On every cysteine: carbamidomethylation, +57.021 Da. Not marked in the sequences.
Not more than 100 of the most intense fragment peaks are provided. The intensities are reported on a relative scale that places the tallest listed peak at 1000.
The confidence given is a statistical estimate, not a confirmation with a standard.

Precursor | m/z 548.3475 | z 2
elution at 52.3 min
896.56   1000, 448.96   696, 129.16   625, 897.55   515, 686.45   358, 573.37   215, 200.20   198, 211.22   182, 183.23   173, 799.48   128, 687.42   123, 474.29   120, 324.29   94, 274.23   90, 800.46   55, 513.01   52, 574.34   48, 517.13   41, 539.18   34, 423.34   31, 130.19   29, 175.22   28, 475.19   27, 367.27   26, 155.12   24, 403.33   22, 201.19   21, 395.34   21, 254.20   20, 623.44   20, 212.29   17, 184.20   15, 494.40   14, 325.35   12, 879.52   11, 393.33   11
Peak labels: 175.22 (y1 +R), 274.23 (y2 +V), 403.33 (y3 +E), 474.29 (y4 +A), 573.37 (y5 +V), 686.45 (y6 +L), 799.48 (y7 +L), 896.56 (y8 +P), 448.96 (y8²⁺), 513.01 (y9²⁺ +K), 200.20 (b2 +AK), 879.52 (y8-NH3), 183.23 (b2-NH3), 393.33 (b4-NH3), 475.19 (y4 13C), 574.34 (y5 13C), 687.42 (y6 13C), 800.46 (y7 13C), 897.55 (y8 13C)
Best match: AKPLLVAEVR
Assignment confidence: 99%
Also possible: none in contention
Chemical formula: C50H90N14O13
Monoisotopic mass: 1094.6812 Da
Precursor mass error: -0.7 ppm
Matched intensity: 76%
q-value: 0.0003
Protein: Vitellogenin 2 (vtg2, Q1MTC4)

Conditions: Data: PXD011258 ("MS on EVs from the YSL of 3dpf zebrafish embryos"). In terms of species, the sample is from Danio rerio. Conditions of this sample: material: extracellular vesicles. For digestion, trypsin was used. These are HCD spectra acquired on LTQ Orbitrap. Fragment masses are of low resolution, good to about 0.5 m/z.